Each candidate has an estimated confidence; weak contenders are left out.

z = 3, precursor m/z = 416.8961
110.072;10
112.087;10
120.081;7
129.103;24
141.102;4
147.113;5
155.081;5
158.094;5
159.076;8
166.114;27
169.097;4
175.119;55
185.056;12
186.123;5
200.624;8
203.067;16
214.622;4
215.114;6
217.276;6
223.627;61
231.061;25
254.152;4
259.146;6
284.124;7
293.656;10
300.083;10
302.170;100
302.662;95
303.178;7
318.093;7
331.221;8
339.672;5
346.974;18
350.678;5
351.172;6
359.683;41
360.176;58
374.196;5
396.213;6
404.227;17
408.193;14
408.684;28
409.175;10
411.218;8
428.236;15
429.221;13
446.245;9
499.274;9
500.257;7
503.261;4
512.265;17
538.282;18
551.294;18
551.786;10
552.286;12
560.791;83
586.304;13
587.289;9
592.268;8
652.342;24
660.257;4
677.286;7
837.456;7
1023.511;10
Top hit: KPGEK[+57.0215]TFTQR
Certainty: 80%
Lower-ranked matches: KPGE[+57.0215]KTFTQR (confidence 10%)
From protein: Non-POU domain-containing octamer-binding protein (NONO, Q15233) | Taxon: Homo sapiens | Precursor neutral mass: 1247.666 Da
Assigned peaks (top candidate):
175.12  y1
303.18  y2
404.23  y3
551.29  y4
652.34  y5
837.46  y6
512.27  y8^2
560.79  y9^2
374.20  y9^3
158.09  y1-NH3
503.26  y8-H2O^2
551.79  y9-H2O^2
411.22  prec-NH3^3
284.12  PGE internal
112.09  R-NH3 immonium
120.08  F immonium
552.29  y9-H2O^2 13C

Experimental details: Source species: Homo sapiens. The digestion used trypsin. Precursors were fragmented using HCD; instrument: Q Exactive.